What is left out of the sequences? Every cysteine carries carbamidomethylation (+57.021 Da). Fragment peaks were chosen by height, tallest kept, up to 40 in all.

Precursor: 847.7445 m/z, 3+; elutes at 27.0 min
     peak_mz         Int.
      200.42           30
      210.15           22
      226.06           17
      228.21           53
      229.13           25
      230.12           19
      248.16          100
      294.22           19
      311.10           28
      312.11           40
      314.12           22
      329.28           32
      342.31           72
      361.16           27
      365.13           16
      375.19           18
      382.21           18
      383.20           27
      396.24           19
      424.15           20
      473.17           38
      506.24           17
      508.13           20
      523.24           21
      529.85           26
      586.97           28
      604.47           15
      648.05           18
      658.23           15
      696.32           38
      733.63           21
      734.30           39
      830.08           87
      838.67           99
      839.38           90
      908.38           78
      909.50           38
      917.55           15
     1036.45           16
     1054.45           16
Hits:
  TNAHVHAVDINPAM[Oxidation]HEIAQEEAK	0.90
Calculated mass: 2540.2078 Da; Matched intensity: 18%; Backbone bonds with an ion: 7 of 22; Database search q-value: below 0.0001; From protein: Uncharacterized protein YxbB (yxbB, P46326); Observed mass: 2540.212 Da; Order taken from the database: T1-H4, H6-D9, P12-M14, E16-K23
Marked peaks:
473.17: b9²⁺
586.97: b11²⁺
529.85: b10²⁺
523.24: b5
424.15: b4
396.24: a4
506.24: b5-NH3
1054.45: y9
1036.45: y9-H2O
658.23: y6-NH3
917.55: y8
604.47: y16³⁺ or y5

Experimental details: Sample source (organism): Bacillus subtilis subsp. subtilis NCIB 3610 = ATCC 6051 = DSM 10. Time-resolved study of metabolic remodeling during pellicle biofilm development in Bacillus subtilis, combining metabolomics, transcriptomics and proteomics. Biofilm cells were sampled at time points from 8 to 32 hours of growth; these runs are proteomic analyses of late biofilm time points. Recorded for this sample: strain: NCIB 3610; material: pellicle biofilm cells; time: 28 h. The sample was digested using trypsin. How were the ions fragmented? By HCD. Fragment masses are of low resolution, good to about 0.5 m/z.